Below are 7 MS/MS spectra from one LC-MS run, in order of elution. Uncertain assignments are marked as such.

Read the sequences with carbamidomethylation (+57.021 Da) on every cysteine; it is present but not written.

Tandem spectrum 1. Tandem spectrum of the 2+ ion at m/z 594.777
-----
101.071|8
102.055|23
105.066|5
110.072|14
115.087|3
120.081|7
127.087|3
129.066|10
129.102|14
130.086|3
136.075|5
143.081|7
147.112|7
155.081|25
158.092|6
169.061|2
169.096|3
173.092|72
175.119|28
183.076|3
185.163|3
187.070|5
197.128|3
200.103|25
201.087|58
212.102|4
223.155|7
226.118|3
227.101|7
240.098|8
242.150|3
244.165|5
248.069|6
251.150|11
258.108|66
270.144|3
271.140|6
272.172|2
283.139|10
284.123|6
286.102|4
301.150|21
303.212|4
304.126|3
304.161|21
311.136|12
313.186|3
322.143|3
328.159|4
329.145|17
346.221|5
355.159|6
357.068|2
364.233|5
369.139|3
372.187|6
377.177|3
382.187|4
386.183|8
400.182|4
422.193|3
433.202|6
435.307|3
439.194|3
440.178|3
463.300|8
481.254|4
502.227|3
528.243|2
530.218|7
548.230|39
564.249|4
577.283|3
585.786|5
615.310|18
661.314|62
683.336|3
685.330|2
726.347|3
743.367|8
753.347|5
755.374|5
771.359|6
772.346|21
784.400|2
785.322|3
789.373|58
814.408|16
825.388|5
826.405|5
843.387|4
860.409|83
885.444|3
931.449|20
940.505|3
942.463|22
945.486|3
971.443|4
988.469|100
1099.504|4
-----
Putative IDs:
#1 AEGAAQLS[Formyl]EER [0.90]
Molecular formula: C47H77N15O21 | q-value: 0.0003
Ions assigned: [(101.071, "imm. Q"), (102.055, "imm. E"), (115.087, "AA-CO internal"), (129.066, "GA internal"), (143.081, "AA internal"), (158.092, "y1-NH3+"), (169.061, "EG-H2O internal"), (173.092, "a2+"), (175.119, "y1+"), (183.076, "b2-H2O+"), (187.070, "EG internal"), (200.103, "AQ internal"), (201.087, "b2+"), (240.098, "b3-H2O+"), (242.150, "QL internal"), (258.108, "b3+"), (271.140, "AAQ internal"), (301.150, "a4+"), (304.161, "y2+"), (311.136, "b4-H2O+"), (313.186, "AQL internal"), (328.159, "GAAQ internal"), (329.145, "b4+"), (372.187, "a5+"), (386.183, "y6-H2O++"), (400.182, "b5+"), (422.193, "y7-NH3++"), (433.202, "y3+"), (528.243, "b6+"), (530.218, "y4-H2O+"), (548.230, "y4+"), (661.314, "y5+"), (771.359, "y6-H2O+"), (772.346, "y6-NH3+"), (789.373, "y6+"), (843.387, "y7-NH3+"), (860.409, "y7+"), (931.449, "y8+"), (971.443, "y9-NH3+"), (988.469, "y9+"), (1099.504, "y10-H2O+")]

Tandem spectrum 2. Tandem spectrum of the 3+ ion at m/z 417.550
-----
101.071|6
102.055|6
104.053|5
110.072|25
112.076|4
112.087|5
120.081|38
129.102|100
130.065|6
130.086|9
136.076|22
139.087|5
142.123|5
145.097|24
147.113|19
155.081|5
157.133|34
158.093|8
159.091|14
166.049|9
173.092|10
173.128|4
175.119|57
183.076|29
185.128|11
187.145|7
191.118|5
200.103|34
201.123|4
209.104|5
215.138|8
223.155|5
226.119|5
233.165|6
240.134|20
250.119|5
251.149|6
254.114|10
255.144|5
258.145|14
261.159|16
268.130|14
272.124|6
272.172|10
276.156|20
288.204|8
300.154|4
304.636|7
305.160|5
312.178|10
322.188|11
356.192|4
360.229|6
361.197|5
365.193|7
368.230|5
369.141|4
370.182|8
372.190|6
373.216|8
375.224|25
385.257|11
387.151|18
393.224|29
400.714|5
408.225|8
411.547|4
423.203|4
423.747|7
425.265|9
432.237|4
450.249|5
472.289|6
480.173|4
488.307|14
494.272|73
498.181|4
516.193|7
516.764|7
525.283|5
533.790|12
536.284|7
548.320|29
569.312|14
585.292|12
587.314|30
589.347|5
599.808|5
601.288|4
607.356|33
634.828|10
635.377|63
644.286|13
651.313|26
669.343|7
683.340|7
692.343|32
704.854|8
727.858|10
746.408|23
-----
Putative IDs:
#1 [Formyl]-KDDEKLTAFR [0.35]
#2 K[Formyl]DDEKLTAFR [0.05]
#3 another sequence or form [0.60]
Too few site-determining ions to place the modification firmly.
Ions assigned for the first candidate: [(102.055, "imm. E"), (112.087, "imm. R-NH3"), (120.081, "imm. F"), (129.102, "a1+"), (158.093, "y1-NH3+"), (175.119, "y1+"), (254.114, "b2-H2O+"), (272.124, "b2+"), (305.160, "y2-NH3+"), (322.188, "y2+"), (368.230, "y6++"), (369.141, "b3-H2O+"), (370.182, "b6-H2O++"), (387.151, "b3+"), (393.224, "y3+"), (411.547, "p-H2O+++"), (423.747, "y7-H2O++"), (494.272, "y4+"), (498.181, "b4-H2O+"), (516.193, "b4+"), (589.347, "y5-H2O+"), (607.356, "y5+"), (644.286, "b5+")]

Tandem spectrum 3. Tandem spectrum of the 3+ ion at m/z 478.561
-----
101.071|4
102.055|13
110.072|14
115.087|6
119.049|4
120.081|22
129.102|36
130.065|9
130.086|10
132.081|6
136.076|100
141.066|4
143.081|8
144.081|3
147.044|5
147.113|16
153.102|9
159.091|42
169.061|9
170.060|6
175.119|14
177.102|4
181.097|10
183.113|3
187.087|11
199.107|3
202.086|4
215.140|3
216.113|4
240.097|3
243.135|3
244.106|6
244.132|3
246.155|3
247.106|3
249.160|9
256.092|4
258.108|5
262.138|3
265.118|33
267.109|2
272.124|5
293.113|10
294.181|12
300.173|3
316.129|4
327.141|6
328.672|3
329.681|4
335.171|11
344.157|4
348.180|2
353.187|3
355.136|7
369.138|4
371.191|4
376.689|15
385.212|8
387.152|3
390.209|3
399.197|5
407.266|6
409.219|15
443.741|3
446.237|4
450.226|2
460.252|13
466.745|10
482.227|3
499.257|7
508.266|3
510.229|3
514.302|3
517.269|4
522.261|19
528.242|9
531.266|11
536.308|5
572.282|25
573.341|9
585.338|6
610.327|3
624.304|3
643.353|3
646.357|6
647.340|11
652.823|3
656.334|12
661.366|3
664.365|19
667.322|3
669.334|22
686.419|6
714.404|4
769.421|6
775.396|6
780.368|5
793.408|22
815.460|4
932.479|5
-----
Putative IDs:
#1 EGWEYLKEHS[Formyl]K [0.90]
Molecular formula: C65H92N16O21 | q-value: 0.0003
Ions assigned: [(102.055, "a1+"), (110.072, "imm. H"), (129.102, "y1-H2O+"), (130.086, "y1-NH3+"), (136.076, "imm. Y"), (147.113, "y1+"), (159.091, "imm. W"), (169.061, "b2-H2O+"), (244.132, "y2-H2O+"), (262.138, "y2+"), (328.672, "y5++"), (355.136, "b3-H2O+"), (385.212, "y6++"), (399.197, "y3+"), (466.745, "y7++"), (510.229, "y4-H2O+"), (522.261, "y8-H2O++"), (528.242, "y4+"), (531.266, "y8++"), (624.304, "y9++"), (652.823, "y10++"), (656.334, "y5+"), (769.421, "y6+"), (932.479, "y7+")]

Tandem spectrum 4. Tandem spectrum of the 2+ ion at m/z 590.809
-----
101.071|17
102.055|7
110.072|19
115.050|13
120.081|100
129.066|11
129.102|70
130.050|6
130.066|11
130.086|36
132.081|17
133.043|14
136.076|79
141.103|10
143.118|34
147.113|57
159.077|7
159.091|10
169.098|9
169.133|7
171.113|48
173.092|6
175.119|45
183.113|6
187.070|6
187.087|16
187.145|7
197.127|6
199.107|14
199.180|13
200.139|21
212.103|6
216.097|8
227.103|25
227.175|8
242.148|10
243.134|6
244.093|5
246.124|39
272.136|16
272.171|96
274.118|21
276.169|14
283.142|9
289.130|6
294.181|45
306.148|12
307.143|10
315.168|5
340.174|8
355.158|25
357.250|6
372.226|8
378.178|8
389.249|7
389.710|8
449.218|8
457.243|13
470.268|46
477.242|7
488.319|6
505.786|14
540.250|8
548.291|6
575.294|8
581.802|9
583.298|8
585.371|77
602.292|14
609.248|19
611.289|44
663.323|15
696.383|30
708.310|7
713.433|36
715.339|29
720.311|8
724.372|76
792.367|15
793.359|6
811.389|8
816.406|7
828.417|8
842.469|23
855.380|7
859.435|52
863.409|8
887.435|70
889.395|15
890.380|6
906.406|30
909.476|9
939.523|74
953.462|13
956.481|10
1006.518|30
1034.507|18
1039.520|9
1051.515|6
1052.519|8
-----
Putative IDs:
#1 S[Formyl]RPGNALYFK [0.70]
#2 [Formyl]-SRPGNALYFK [0.15]
#3 another sequence or form [0.15]
Too few site-determining ions to place the modification firmly.
Ions assigned for the first candidate: [(120.081, "imm. F"), (129.102, "y1-H2O+"), (130.086, "y1-NH3+"), (136.076, "imm. Y"), (147.113, "y1+"), (272.136, "b2+"), (276.169, "y2-H2O+"), (294.181, "y2+"), (306.148, "b6++"), (457.243, "y3+"), (540.250, "b5+"), (581.802, "p-H2O++"), (611.289, "b6+"), (724.372, "b7+"), (859.435, "a8+"), (887.435, "b8+"), (909.476, "y8+"), (1034.507, "b9+")]

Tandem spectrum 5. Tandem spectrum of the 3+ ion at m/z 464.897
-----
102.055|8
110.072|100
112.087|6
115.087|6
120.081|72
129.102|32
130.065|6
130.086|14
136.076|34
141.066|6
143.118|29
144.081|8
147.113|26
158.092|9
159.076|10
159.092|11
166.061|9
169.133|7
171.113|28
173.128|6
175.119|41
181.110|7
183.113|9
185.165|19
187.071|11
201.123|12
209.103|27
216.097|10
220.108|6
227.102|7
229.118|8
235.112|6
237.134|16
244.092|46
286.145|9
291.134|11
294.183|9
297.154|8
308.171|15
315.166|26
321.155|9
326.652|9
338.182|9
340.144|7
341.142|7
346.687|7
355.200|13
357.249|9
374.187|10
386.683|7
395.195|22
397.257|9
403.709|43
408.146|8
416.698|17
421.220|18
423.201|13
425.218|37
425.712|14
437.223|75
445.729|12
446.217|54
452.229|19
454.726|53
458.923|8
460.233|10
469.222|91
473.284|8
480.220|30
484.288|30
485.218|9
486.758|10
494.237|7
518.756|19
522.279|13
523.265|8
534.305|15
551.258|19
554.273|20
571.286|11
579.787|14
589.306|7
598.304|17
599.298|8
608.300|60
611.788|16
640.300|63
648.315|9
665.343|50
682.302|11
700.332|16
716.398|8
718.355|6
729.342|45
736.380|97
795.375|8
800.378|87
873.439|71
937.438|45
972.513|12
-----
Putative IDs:
#1 LGN[Deamidated]AVHAMIM[Oxidation]YR [0.99]
Molecular formula: C60H97N17O17S2 | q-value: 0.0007
Ions assigned: [(110.072, "imm. H"), (112.087, "imm. R-NH3"), (136.076, "imm. Y"), (143.118, "a2+"), (158.092, "y1-NH3+"), (171.113, "b2+"), (175.119, "y1+"), (244.092, "GN[Deamidated]A internal"), (297.154, "b6++"), (308.171, "AVH internal"), (321.155, "y2-NH3+"), (338.182, "y2+"), (340.144, "HAM internal"), (421.220, "y3-CH4SO+"), (423.201, "N[Deamidated]AVH internal"), (437.223, "y7-CH4SO++"), (445.729, "b9-H2O++"), (469.222, "y7++"), (485.218, "y3+"), (486.758, "y8-CH4SO++"), (518.756, "y8++"), (522.279, "y9-CH4SO++"), (534.305, "y4-CH4SO+"), (554.273, "y9++"), (579.787, "y10-CH4SO++"), (598.304, "y4+"), (608.300, "y11-CH4SO++"), (611.788, "y10++"), (640.300, "y11++"), (665.343, "y5-CH4SO+"), (729.342, "y5+"), (736.380, "y6-CH4SO+"), (795.375, "b8+"), (800.378, "y6+"), (873.439, "y7-CH4SO+"), (937.438, "y7+"), (972.513, "y8-CH4SO+")]

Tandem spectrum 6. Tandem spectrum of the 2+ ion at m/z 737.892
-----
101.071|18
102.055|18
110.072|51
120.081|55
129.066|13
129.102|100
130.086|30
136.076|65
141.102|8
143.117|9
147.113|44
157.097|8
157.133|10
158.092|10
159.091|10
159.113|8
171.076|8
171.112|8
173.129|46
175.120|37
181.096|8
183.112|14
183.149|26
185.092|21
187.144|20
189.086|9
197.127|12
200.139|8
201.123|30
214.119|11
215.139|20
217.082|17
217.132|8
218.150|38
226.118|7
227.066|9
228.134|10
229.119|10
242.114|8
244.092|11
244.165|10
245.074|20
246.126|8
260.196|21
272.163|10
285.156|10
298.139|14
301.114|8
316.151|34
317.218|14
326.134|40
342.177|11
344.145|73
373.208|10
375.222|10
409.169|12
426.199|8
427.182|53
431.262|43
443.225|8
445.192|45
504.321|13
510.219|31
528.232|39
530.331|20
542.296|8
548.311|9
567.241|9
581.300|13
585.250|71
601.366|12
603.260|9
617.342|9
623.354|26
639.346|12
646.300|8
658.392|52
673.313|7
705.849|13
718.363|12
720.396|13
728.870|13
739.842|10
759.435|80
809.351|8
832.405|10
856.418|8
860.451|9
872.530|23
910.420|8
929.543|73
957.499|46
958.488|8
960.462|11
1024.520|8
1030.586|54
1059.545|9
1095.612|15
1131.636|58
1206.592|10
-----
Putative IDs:
#1 [Formyl]-DTVTTGLTGAVNVAK [0.90]
Molecular formula: C62H107N17O24 | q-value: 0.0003
Ions assigned: [(101.071, "GA-CO internal"), (129.066, "GA internal"), (129.102, "y1-H2O+"), (130.086, "y1-NH3+"), (143.117, "GL-CO internal"), (147.113, "y1+"), (171.112, "GL internal"), (187.144, "LT-CO internal"), (197.127, "LT-H2O internal"), (200.139, "y2-H2O+"), (201.123, "y2-NH3+"), (214.119, "VN internal"), (215.139, "LT internal"), (217.082, "a2+"), (218.150, "y2+"), (227.066, "b2-H2O+"), (228.134, "GAV internal"), (245.074, "b2+"), (285.156, "AVN internal"), (316.151, "a3+"), (317.218, "y3+"), (326.134, "b3-H2O+"), (342.177, "GAVN internal"), (344.145, "b3+"), (373.208, "TTGL internal"), (427.182, "b4-H2O+"), (431.262, "y4+"), (445.192, "b4+"), (528.232, "b5-H2O+"), (530.331, "y5+"), (585.250, "b6-H2O+"), (601.366, "y6+"), (603.260, "b6+"), (658.392, "y7+"), (759.435, "y8+"), (872.530, "y9+"), (929.543, "y10+"), (1030.586, "y11+"), (1131.636, "y12+")]

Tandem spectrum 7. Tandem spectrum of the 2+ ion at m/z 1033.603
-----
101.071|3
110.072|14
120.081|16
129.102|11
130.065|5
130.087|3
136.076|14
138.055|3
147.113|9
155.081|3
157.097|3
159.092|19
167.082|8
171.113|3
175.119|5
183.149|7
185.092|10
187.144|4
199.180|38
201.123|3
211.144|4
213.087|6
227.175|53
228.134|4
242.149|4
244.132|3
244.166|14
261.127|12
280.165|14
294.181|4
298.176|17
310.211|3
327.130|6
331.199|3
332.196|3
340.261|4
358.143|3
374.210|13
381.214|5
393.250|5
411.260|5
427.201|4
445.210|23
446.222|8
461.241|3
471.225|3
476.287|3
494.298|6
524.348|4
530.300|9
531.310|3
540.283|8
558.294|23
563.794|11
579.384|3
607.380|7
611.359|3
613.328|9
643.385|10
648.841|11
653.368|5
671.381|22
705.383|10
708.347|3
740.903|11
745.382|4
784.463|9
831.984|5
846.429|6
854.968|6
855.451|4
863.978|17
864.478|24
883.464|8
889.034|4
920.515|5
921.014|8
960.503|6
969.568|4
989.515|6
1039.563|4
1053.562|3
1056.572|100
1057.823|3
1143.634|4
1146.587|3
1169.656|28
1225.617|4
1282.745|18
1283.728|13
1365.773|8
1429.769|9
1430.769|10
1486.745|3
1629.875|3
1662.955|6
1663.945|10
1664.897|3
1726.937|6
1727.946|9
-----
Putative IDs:
#1 IILPSLM[Oxidation]LLPLTWLS[Formyl]SPK [0.85]
#2 IILPSLM[Oxidation]LLPLTWLSS[Formyl]PK [0.05]
Too few site-determining ions to place the modification firmly.
Molecular formula: C99H164N20O25S | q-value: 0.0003
Ions assigned for the first candidate: [(129.102, "y1-H2O+"), (130.087, "y1-NH3+"), (147.113, "y1+"), (159.092, "imm. W"), (199.180, "a2+"), (227.175, "b2+"), (244.166, "y2+"), (280.165, "LPS-H2O internal"), (298.176, "LPS internal"), (331.199, "y3+"), (340.261, "b3+"), (374.210, "LM[Oxidation]L internal"), (411.260, "ILPS internal"), (445.210, "PSLM[Oxidation] internal"), (446.222, "y4+"), (461.241, "SLM[Oxidation]L internal"), (524.348, "b5+"), (558.294, "PSLM[Oxidation]L internal"), (611.359, "PLTWL internal"), (671.381, "PSLM[Oxidation]LL internal"), (745.382, "y6+"), (784.463, "b7+"), (846.429, "y7+"), (854.968, "y15-H2O++"), (855.451, "y15-NH3++"), (863.978, "y15++"), (864.478, "y15++ isotope"), (920.515, "y16++"), (921.014, "y16++ isotope"), (1039.563, "y9-NH3+"), (1056.572, "y9+"), (1169.656, "y10+"), (1282.745, "y11+"), (1365.773, "y12-CH4SO+"), (1429.769, "y12+"), (1430.769, "y12+ isotope"), (1629.875, "y14+"), (1662.955, "y15-CH4SO+"), (1663.945, "y15-CH4SO+ isotope"), (1726.937, "y15+"), (1727.946, "y15+ isotope")]

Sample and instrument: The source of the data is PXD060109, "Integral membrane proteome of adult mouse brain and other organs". The sample material stems from Mus musculus. Recorded for this sample: genotype: wild type; material: heart; extract: integral membrane fraction (carbonate-extracted); time: adult. Proteolysis was carried out with trypsin.